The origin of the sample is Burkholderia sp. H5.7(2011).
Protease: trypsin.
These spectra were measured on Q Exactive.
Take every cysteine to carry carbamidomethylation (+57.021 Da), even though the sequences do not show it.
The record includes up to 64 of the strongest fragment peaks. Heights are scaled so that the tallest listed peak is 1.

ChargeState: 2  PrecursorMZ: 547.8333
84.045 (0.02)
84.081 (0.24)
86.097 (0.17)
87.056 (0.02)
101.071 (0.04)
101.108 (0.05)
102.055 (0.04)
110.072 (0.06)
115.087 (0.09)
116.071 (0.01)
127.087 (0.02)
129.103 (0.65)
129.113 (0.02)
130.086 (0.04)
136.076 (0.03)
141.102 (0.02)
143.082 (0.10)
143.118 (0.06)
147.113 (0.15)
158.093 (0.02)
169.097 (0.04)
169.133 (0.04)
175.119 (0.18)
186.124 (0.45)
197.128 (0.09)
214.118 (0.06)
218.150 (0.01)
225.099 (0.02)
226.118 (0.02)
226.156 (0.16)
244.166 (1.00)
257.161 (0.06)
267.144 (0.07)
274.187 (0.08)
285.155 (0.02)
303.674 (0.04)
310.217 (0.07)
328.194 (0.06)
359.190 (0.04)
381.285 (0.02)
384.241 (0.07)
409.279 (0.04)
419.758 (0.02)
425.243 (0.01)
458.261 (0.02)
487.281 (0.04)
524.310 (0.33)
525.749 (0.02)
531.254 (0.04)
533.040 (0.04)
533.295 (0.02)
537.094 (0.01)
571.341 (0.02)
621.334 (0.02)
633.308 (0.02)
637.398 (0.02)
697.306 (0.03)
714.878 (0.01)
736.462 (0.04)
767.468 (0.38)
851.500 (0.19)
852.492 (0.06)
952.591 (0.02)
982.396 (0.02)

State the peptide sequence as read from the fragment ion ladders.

Precursor neutral mass is 1093.652 Da (m/z 547.8333, charge state 2+).

The y ions, taken from the C-terminus, build up from water plus a proton (19.018):
y1 147.113: +128.095 = K
y2 244.166: +97.053 = P
y3 359.190: +115.024 = D
y4 458.261: +99.071 = V
y5 571.341: +113.080 = L/I
y7 767.468: +196.127 = perhaps P + V (order unknown)
y9 952.591: +185.123 = perhaps G + K (order unknown)
Interval from the last y ion to the full peptide (MH+): 142.07 = a gap consistent with A + A

b ladder, starting at 1.007 for a proton, read from the N-terminus:
b2 143.082: +142.075 = a gap consistent with A + A
b4 328.194: +185.112 = perhaps G + K (order unknown)
b5 425.243: +97.049 = P
b6 524.310: +99.067 = V
b7 637.398: +113.088 = L/I
b8 736.462: +99.064 = V
b9 851.500: +115.038 = D
Delta mass, final b ion to full peptide (MH+ minus water): 225.15 = perhaps K + P (order unknown)

Result: <gap 142.075><gap 185.112>PVLVDPK, incomplete where a mass is shown. L stands for leucine or isoleucine, which have the same mass.

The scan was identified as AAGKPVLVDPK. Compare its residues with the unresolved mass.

- AA: calculated 142.074, observed 142.075
- GK: calculated 185.116, observed 185.112
Peptide mass: 1093.650 Da (calculated).

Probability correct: 0.99
Peak annotations:
147.113 y1
244.166 y2
359.190 y3
458.261 y4
571.341 y5
767.468 y7
384.241 y7++
952.591 y9
143.082 b2
328.194 b4
425.243 b5
524.310 b6
637.398 b7
736.462 b8
851.500 b9
129.103 y1-H2O
130.086 y1-NH3
226.156 y2-H2O
115.087 a2
169.133 internal PV-CO
186.124 internal GK
197.128 internal PV
257.161 internal AGK
409.279 internal PVLV
84.081 Imm-K-NH3
86.097 Imm-L/I
101.108 Imm-K